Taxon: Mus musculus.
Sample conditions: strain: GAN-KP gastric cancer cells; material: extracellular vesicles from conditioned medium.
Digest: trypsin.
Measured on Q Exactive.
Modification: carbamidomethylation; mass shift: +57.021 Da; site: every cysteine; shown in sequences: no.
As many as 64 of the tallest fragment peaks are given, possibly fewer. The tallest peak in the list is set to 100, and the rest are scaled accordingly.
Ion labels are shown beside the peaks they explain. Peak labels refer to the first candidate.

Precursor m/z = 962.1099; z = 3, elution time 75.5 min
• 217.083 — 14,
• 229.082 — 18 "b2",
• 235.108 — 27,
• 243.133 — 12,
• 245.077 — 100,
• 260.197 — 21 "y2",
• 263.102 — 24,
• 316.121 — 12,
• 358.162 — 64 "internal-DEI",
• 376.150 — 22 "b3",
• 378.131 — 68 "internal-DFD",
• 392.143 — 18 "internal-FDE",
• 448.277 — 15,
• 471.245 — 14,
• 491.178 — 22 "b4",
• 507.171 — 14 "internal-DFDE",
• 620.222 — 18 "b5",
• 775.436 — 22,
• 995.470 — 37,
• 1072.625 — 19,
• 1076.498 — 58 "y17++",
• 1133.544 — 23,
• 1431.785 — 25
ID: [Acetyl]-ADFDEIYEEEEDEERALEEQLLK
Confidence in the match: 90%
Alternative assignments: n/a
Molecular formula: C124H186N28O51; Monoisotopic mass: 2883.2822 Da; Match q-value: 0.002; Organism: Mus musculus